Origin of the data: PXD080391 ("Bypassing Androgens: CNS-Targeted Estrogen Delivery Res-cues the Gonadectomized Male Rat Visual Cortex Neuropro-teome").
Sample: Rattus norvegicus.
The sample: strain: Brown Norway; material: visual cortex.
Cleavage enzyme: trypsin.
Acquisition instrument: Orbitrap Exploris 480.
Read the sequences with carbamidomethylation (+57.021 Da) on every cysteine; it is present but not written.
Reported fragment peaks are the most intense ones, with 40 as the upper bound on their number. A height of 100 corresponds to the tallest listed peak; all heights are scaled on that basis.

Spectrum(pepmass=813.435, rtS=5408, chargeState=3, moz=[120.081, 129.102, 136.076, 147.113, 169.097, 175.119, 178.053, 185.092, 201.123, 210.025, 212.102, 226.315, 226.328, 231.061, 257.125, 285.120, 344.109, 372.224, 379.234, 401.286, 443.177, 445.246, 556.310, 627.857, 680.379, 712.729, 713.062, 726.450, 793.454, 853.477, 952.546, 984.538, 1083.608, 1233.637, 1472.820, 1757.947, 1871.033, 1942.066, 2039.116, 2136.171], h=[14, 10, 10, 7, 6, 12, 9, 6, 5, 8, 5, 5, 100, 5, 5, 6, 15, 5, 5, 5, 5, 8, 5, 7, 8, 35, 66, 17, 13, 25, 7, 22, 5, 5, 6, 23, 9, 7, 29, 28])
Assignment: GGSTPPALGDLFAGGFPVLRPAGQR, probable
Modifications: none
Elemental formula: C110H172N32O31
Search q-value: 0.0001
Neutral mass: 2437.283 Da
Peak identities: 2039.116 (y20) | 2136.171 (y21) | 1757.947 (y17) | 120.081 (imm(F)) | 793.454 (y15^2+) | 175.119 (y1) | 1871.033 (y18) | 627.857 (y12^2+) | 1942.066 (y19) | 1472.820 (y14) | 285.120 (b4-H2O) | 257.125 (int. AGQ) | 379.234 (int. PPAL)